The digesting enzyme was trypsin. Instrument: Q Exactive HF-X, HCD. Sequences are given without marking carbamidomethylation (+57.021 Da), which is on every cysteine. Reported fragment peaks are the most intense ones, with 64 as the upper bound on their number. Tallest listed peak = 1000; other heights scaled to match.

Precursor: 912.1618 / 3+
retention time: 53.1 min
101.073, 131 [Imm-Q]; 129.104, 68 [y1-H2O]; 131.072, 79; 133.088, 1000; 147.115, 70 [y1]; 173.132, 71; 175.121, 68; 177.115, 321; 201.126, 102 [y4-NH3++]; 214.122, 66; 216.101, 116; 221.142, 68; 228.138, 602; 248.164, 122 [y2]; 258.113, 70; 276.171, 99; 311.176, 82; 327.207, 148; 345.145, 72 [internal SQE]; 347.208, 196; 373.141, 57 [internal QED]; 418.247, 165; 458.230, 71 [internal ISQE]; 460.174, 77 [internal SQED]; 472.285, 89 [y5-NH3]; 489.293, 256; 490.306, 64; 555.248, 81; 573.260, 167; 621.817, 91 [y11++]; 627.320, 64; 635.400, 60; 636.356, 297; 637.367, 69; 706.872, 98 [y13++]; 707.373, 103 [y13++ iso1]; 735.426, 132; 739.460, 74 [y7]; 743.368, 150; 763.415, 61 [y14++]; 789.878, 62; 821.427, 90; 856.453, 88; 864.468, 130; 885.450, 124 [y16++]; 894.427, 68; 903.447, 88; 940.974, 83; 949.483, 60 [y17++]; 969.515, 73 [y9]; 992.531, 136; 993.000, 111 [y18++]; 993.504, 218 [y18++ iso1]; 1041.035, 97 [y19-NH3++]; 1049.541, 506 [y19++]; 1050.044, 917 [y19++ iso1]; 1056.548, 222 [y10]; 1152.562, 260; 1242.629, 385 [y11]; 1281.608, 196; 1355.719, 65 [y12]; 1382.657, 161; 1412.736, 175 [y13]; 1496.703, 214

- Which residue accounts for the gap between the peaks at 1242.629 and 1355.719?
  The residue mass of leucine or isoleucine (L/I) is 113.084, which matches the gap of 113.090.

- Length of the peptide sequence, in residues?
  25 amino acid residues.

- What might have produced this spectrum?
  VLPNGRISQEDLGIWSDDHIAGLTK (firm)

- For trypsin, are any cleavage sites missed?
  Missed cleavages: 1; C-terminal to R6.

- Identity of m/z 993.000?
  At m/z 993.000: y18++, corresponding to the last 18 residues (SQEDLGIWSDDHIAGLTK), charge 2+.